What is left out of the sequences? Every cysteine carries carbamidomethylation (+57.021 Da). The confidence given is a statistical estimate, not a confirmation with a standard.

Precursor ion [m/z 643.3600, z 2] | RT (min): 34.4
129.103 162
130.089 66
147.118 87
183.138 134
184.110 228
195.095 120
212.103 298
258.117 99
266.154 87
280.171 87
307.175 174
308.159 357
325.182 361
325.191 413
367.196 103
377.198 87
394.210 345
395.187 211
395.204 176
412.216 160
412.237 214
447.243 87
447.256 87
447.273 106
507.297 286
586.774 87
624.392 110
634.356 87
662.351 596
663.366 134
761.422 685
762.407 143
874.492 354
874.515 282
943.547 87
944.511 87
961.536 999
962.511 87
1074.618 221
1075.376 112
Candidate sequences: {"NPLSLVSQTAQK": "99%"}
PTMs: none
Elemental formula: C55H96N16O19
Monoisotopic mass: 1284.7038 Da
Precursor error: +1.3 ppm
Explained intensity: 72%
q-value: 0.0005
Order taken from the database: N1-P2, S7-Q8, T9-Q11
Identified fragments: 147.118 (y1) | 447.256 (y4) | 662.351 (y6) | 761.422 (y7) | 874.492 (y8) | 961.536 (y9) | 1074.618 (y10) | 212.103 (b2) | 325.191 (b3) | 412.216 (b4) | 624.392 (b6) | 129.103 (y1-H2O) | 130.089 (y1-NH3) | 943.547 (y9-H2O) | 944.511 (y9-NH3) | 307.175 (b3-H2O) | 308.159 (b3-NH3) | 394.210 (b4-H2O) | 395.187 (b4-NH3) | 507.297 (b5-H2O) | 184.110 (a2) | 634.356 (precursor-H2O++) | 663.366 (y6 M+1)

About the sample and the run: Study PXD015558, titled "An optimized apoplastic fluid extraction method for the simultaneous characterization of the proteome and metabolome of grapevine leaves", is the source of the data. The analysed material came from Vitis vinifera. The study optimises a vacuum-infiltration-centrifugation method to extract apoplastic fluid from grapevine leaves for simultaneous proteome and metabolome profiling. Two cultivars, Trincadeira and Regent, were sampled from clonal plants. Proteins were fractionated by 1D gel and digested in-gel. The sample: material: leaf apoplastic fluid; extract: apoplastic proteins, methanol/ammonium acetate precipitated, in-gel trypsin digest. Digestion protease: trypsin. Data acquired on TripleTOF 6600.